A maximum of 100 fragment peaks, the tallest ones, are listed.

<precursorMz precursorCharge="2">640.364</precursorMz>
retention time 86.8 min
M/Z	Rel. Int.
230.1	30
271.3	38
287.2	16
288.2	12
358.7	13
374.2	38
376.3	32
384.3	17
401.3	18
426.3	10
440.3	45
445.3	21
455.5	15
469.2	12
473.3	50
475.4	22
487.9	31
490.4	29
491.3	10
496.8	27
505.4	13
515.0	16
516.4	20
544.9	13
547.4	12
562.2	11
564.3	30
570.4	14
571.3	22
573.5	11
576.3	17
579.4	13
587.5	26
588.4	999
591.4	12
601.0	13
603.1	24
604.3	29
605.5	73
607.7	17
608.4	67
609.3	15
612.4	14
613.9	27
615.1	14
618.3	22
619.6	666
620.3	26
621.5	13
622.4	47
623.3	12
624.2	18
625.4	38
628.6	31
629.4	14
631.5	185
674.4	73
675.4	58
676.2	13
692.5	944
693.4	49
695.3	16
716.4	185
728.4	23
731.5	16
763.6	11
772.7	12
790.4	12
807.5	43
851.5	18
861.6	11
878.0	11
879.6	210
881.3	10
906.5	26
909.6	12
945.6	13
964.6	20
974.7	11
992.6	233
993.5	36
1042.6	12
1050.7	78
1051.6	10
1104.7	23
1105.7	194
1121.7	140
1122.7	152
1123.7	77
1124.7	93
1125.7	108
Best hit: (tmt)-GSVDQYLLR [confident]
Modifications: a TMT 6/10/11-plex tag on the N-terminus | Calculated monoisotopic mass: 1278.7135 Da | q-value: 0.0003 | Organism: Homo sapiens | Observed mass: 1278.713 Da
Matched peaks:
ion	m/z
y2-NH3	271.3
b2	374.2
b3	473.3
b4	588.4
parent-H2O^2	631.5
y5	692.5
y5 M+1	693.4
b5	716.4
y6	807.5
b6	879.6
y7	906.5
a7	964.6
b7	992.6
b8	1105.7

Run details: The sample comes from Homo sapiens. Experimental condition: run type: fraction series; strain: Jurkat; material: cells; health: T-cell acute lymphoblastic leukemia cell line; time: 4 hours; tmt channels: vehicle (DMSO) x3, ALV1 1 µM, ALV2 1 µM; fraction: 13. The protease used was trypsin. MS2 spectra: CID, acquired on Orbitrap Fusion Lumos. Fragment masses are of low resolution, good to about 0.5 m/z.